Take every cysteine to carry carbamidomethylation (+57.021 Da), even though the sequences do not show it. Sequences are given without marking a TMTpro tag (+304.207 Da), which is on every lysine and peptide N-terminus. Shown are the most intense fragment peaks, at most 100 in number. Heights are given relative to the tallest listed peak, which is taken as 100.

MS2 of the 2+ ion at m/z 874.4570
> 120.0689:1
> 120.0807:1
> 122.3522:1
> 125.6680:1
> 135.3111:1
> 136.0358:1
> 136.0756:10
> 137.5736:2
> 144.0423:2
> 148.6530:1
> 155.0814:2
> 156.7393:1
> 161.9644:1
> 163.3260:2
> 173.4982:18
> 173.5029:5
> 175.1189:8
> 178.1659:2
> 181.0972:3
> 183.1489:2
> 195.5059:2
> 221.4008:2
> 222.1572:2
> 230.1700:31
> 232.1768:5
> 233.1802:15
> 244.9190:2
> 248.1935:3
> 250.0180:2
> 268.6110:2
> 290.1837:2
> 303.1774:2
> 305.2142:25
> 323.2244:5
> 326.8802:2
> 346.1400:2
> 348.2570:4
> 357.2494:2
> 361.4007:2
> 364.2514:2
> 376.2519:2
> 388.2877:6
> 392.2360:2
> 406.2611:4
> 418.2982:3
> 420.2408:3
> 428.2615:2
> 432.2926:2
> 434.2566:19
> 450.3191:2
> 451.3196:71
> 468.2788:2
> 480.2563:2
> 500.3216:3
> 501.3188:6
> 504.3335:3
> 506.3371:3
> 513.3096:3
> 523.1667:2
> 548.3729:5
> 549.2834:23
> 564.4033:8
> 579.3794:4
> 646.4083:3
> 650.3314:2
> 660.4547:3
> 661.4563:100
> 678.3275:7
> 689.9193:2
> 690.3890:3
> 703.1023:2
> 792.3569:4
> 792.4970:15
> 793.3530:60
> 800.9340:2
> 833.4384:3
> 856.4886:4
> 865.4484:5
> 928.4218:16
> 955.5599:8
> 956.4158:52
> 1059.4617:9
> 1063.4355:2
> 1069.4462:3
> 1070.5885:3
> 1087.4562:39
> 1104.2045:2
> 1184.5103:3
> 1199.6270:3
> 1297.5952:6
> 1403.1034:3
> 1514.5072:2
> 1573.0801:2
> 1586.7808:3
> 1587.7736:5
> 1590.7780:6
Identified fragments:
Y immonium	136.0756
whole tag	305.2142
a1+	406.2611
b1+	434.2566
y1+	451.3196
internal-DEDY	523.1667
b2+	549.2834
y2+	564.4033
a3+	650.3314
y3+	661.4563
b3+	678.3275
y4+	792.4970
b4+	793.3530
p-H2O++	865.4484
a5+	928.4218
y5+	955.5599
b5+	956.4158
a6+	1059.4617
b6-H2O+	1069.4462
y6+	1070.5885
b6+	1087.4562
b7+	1184.5103
y7+	1199.6270
b8+	1297.5952
Top hit: EDEDYMPIK
How sure: 0.99
Next best: none
Formula: C65[13C]14H124N12[15N]4O25S
Theoretical neutral mass: 1746.8995 Da
Precursor error: -0.0 ppm
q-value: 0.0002
Protein match: Peptidyl-prolyl cis-trans isomerase (Ppil4, D4AEG3)
Location: 397-405
Taxon: Rattus norvegicus
Precursor neutral mass: 1746.899 Da

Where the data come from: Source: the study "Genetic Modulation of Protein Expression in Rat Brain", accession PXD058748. Sample from Rattus norvegicus. Sample details: material: whole brain. enzyme=trypsin. The measurements used Orbitrap Fusion as the mass spectrometer and HCD for fragmentation.